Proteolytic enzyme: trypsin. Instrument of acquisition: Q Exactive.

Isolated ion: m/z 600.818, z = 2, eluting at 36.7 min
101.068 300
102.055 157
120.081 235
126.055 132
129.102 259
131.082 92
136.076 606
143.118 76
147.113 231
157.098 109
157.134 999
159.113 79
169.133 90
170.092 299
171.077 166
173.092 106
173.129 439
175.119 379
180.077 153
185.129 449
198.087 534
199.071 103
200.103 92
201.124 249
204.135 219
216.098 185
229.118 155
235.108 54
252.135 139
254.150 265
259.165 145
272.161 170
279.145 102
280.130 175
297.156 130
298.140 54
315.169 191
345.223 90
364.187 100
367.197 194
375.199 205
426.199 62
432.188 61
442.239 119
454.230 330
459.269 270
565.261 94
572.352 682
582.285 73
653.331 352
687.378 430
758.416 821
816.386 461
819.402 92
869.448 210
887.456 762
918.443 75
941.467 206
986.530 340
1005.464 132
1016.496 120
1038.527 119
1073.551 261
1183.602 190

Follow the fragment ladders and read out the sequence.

The uncharged mass of the precursor at m/z 600.818 (2+) is 1199.621 Da.

From a start of water plus a proton (19.018), the y ions read from the C-terminal end:
y1 147.113: +128.095 = K
y2 204.135: +57.022 = G
y3 367.197: +163.062 = Y
y4 454.230: +87.033 = S
y5 582.285: +128.055 = Q
y6 653.331: +71.046 = A
y7 816.386: +163.055 = Y
y9 1016.496: +200.110 = a gap (could be L/I + S, or T + V, in either order)
How far from the last y ion to MH+? 184.13 = a gap (could be A + L/I, in either order)

b ladder, read from the N-terminal end, beginning with a proton (1.007):
b2 185.129: +184.122 = a gap (could be A + L/I, in either order)
b3 272.161: +87.032 = S

The complement of y 816.386 lies 113.09 from b 272.161: L/I

That gives <184.122>SLYAQSYGK; these steps do not settle the rest. Each L may be isoleucine.

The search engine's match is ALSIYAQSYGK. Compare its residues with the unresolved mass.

AL accounts for the 184.122 gap (calc. 184.121).
Total: 1199.619 Da calculated, 1199.621 Da from the precursor.

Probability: 0.99
Matched peaks: 147.113 = y1, 204.135 = y2, 367.197 = y3, 454.230 = y4, 582.285 = y5, 653.331 = y6, 816.386 = y7, 1016.496 = y9, 185.129 = b2, 272.161 = b3, 129.102 = y1-H2O, 565.261 = y5-NH3, 254.150 = b3-H2O, 157.134 = a2, 364.187 = internal SIY, 136.076 = immonium Y